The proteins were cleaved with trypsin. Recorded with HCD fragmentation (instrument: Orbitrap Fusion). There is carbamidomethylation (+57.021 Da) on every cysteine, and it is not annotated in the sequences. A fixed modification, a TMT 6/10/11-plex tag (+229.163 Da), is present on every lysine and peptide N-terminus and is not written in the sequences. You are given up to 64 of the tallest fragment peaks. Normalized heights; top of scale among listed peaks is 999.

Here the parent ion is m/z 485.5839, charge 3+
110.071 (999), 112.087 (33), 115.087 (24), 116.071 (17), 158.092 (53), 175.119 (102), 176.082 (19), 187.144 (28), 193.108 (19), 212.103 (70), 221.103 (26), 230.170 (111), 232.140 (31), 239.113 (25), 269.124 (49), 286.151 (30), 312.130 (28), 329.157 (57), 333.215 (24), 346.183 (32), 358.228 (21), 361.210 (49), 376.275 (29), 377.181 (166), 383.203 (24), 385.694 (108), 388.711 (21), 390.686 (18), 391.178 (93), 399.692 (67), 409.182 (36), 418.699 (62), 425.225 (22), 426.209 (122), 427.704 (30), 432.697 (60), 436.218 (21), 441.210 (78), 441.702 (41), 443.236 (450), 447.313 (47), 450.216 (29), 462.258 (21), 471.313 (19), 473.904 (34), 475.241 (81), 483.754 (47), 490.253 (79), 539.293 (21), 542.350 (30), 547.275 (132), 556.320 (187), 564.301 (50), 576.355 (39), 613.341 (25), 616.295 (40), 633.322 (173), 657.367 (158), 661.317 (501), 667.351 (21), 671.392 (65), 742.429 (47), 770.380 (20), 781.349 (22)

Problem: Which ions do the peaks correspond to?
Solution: Imm-H at 110.071; b4 at 661.317; y4 at 443.236; y5 at 556.320; a4 at 633.322; y6 at 657.367; b3 at 547.275; y4-NH3 at 426.209; tag ion at 230.170; y1 at 175.119; b5-NH3++ at 391.178; b2 at 490.253; b6-H2O++ at 441.210; int. PN at 212.103; b5++ at 399.692; y3-NH3 at 329.157; y1-NH3 at 158.092; int. PNG at 269.124; b1 at 361.210; b6-NH3++ at 441.702; Imm-R-NH3 at 112.087; y3 at 346.183; y2 at 232.140; b6++ at 450.216; int. HT-H2O at 221.103; int. HT at 239.113; a1 at 333.215; y4-H2O at 425.225; b5-NH3 at 781.349; a2 at 462.258; y5-NH3 at 539.293; y7-H2O++ at 388.711; b5-H2O++ at 390.686

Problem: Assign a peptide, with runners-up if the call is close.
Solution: MEGNHTLPNGR - high, 99%

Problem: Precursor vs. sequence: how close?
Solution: Theory gives m/z 485.5839; the error is then 0.0 ppm.

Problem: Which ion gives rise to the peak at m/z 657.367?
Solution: Ion y6 is the peak at m/z 657.367: the last 6 residues (TLPNGR), charge 1+.